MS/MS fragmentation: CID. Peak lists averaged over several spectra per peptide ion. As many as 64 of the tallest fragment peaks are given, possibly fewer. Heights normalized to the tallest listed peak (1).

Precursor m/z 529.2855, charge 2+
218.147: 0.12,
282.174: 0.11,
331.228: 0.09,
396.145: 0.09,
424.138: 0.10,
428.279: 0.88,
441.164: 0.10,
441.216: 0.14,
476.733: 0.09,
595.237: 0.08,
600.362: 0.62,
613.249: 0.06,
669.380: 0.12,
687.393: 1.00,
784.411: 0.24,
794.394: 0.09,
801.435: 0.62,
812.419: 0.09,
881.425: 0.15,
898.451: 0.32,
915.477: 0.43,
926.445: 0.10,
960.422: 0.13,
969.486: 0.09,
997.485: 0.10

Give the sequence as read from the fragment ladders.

For precursor m/z 529.2855 and charge 2+: neutral mass 1056.556 Da.

Stepping through the y ions from the C-terminus, beginning from water plus a proton (19.018):
y2 218.147: +199.129 = maybe A + K; order not shown
y3 331.228: +113.081 = L/I
y4 428.279: +97.051 = P
y6 600.362: +172.083 = maybe A + T; order not shown
y7 687.393: +87.031 = S
y8 801.435: +114.042 = N
y9 915.477: +114.042 = N
MH+ - last y ion: 142.09 = possibly A + A

Result: <142.09>NNS<172.083>PL<199.129>, incomplete where a mass is shown. Leu and Ile weigh the same, so both are written L.

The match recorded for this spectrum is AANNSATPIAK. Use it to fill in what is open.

142.09 Da is AA, whose residues add up to 142.074.
172.083 Da is AT, whose residues add up to 172.085.
199.129 Da is AK, whose residues add up to 199.132.
Peptide mass: 1056.556 Da (calculated).

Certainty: 0.99
Assignments:
* 218.147 = y2
* 282.174 = int(PIA)
* 331.228 = y3
* 428.279 = y4
* 441.164 = b5-NH3
* 600.362 = y6
* 613.249 = b7-NH3
* 669.380 = y7-H2O
* 687.393 = y7
* 784.411 = y8-NH3
* 801.435 = y8
* 898.451 = y9-NH3
* 915.477 = y9
* 969.486 = y10-NH3